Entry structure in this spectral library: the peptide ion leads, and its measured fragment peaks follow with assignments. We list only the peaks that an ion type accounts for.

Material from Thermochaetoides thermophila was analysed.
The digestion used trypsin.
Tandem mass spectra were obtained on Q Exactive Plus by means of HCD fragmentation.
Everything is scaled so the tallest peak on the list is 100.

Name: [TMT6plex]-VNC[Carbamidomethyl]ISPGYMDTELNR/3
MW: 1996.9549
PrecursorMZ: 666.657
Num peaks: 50
104.053 3 imm. M
133.043 11 imm. C(cam)
136.075 29 imm. Y
155.081 21 internal-PG
157.097 3 internal-SP-CO
158.092 2 y1-NH3
175.119 15 y1
185.091 3 internal-SP
201.123 3 internal-IS
230.169 7 whole tag
242.113 6 internal-SPG
272.135 5 y2-NH3
289.161 6 y2
301.243 4 a1
318.144 17 internal-PGY
329.238 14 b1
402.246 14 y3
405.176 2 internal-SPGY
443.280 36 b2
449.185 2 internal-PGYM
531.287 10 y4
564.211 8 internal-PGYMD
575.316 27 a3
589.765 3 y10-NH3^2+
598.274 16 y10^2+
603.311 100 b3
614.324 2 y5-H2O
632.335 54 y5
688.400 23 a4
716.395 51 b4
729.353 4 y6-H2O
730.339 4 y6-NH3
747.362 59 y6
775.432 12 a5
785.416 15 b5-H2O
803.427 82 b5
860.386 4 y7-H2O
878.402 56 y7
957.500 24 b7
1041.466 22 y8
1080.480 3 y9-H2O
1081.465 3 y9-NH3
1092.575 3 a8
1098.486 46 y9
1120.560 5 b8
1177.521 3 y10-H2O
1178.518 5 y10-NH3
1195.539 67 y10
1264.559 3 y11-H2O
1282.571 19 y11
How sure: 0.99

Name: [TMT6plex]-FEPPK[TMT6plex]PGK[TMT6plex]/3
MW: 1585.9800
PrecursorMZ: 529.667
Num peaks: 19
120.081 5 imm. F
230.170 68 whole tag
265.678 8 y3^2+
349.244 7 a1
376.275 33 y1
377.238 18 b1
433.296 17 y2
444.305 5 y4^2+
478.286 13 a2
492.833 11 y5^2+
506.280 62 b2
541.356 100 y6^2+
552.371 4 internal-PPK[TMT6plex]
596.875 13 y7-H2O^2+
603.333 5 b3
605.881 14 y7^2+
984.660 6 y5
1081.711 5 y6
1082.713 5 y6 M+1
How sure: 0.99

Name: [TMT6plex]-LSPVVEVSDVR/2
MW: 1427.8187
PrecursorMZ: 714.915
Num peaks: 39
158.092 2 y1-NH3
175.119 15 y1
197.128 1 internal-PV
229.118 1 internal-VE
230.170 26 whole tag
257.160 5 y2-NH3
274.187 100 y2
315.258 10 a1
343.253 20 b1
389.214 1 y3
402.291 4 a2
412.275 1 b2-H2O
425.239 1 internal-PVVE
430.285 21 b2
459.217 2 y4-NH3
476.246 1 y4
575.314 7 y5
598.411 3 a4
611.339 1 internal-PVVEVS
626.406 11 b4
697.482 2 a5
704.358 3 y6
705.911 7 prec-H2O^2+
725.475 12 b5
803.425 5 y7
826.524 2 a6
854.517 20 b6
902.493 2 y8
925.591 1 a7
953.585 6 b7
981.530 2 y9-H2O
982.523 3 y9-NH3
999.546 23 y9
1040.618 3 b8
1068.570 2 y10-H2O
1086.577 26 y10
1137.636 4 b9-H2O
1155.644 54 b9
1254.701 2 b10
How sure: 0.99

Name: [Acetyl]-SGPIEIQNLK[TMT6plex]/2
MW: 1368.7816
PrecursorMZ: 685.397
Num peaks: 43
155.081 15 internal-GP
169.060 2 b2-H2O
183.149 31 internal-PI-CO
211.144 8 internal-PI
215.138 3 internal-IE-CO
225.123 2 internal-IE-H2O
230.170 16 whole tag
242.149 2 internal-IQ
243.108 2 internal-QN
243.133 3 internal-IE
256.129 4 a3
266.113 5 b3-H2O
268.165 10 internal-GPI
284.123 38 b3
340.186 23 internal-PIE
353.182 2 internal-EIQ-H2O
356.191 3 internal-IQN
369.212 44 a4
371.191 1 internal-EIQ
376.275 66 y1
379.196 12 b4-H2O
397.207 61 b4
453.270 3 internal-PIEI
485.233 1 internal-EIQN
489.359 37 y2
498.255 2 a5
508.239 11 b5-H2O
526.250 24 b5
583.853 1 y8-NH3^2+
586.373 5 y3-NH3
592.364 1 y8^2+
603.402 69 y3
621.326 1 b6-H2O
639.332 2 b6
713.451 11 y4-H2O
714.434 31 y4-NH3
731.460 100 y4
827.517 5 y5-NH3
844.544 78 y5
955.576 10 y6-H2O
956.564 14 y6-NH3
973.586 50 y6
1086.673 6 y7
How sure: 0.99

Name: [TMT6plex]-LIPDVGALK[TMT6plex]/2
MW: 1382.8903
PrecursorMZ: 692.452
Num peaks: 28
213.087 3 internal-PD
230.170 32 whole tag
312.155 1 internal-PDV
315.258 14 a1
343.253 59 b1
376.275 21 y1
428.342 13 a2
440.215 1 internal-PDVGA
456.337 66 b2
464.787 2 y7^2+
489.359 10 y2
521.328 2 y8^2+
553.299 2 internal-PDVGAL
560.396 4 y3
617.417 15 y4
668.417 19 b4
683.452 2 prec-H2O^2+
683.950 2 prec-H2O^2+ M+1
699.461 6 y5-NH3
716.486 27 y5
767.487 5 b5
824.509 3 b6
831.513 5 y6
895.544 5 b7
910.554 2 y7-H2O
928.566 100 y7
1008.630 4 b8
1041.650 15 y8
How sure: 0.99

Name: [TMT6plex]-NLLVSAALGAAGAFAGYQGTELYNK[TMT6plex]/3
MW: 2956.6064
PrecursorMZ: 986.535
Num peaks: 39
120.080 9 imm. F
136.075 12 imm. Y
200.102 7 internal-GAA
219.112 5 internal-AF
230.170 17 whole tag
276.133 8 internal-GAF
292.128 6 internal-YQ
376.275 27 y1
457.296 5 b2
490.318 54 y2
653.380 62 y3
669.449 50 b4
738.471 10 b5-H2O
756.479 20 b5
766.465 43 y4
809.506 15 b6-H2O
827.516 30 b6
877.504 4 y5-H2O
895.513 22 y5
898.554 100 b7
996.552 21 y6
1011.638 52 b8
1035.564 12 y7-H2O
1053.575 95 y7
1068.656 32 b9
1139.696 28 b10
1163.620 6 y8-H2O
1164.609 17 y8-NH3
1181.635 26 y8
1210.735 23 b11
1267.750 14 b12
1310.800 4 a13
1338.793 16 b13
1344.685 18 y9
1384.700 12 y10-NH3
1401.719 58 y10
1472.757 30 y11
1485.850 9 b14
1619.818 13 y12
How sure: 0.90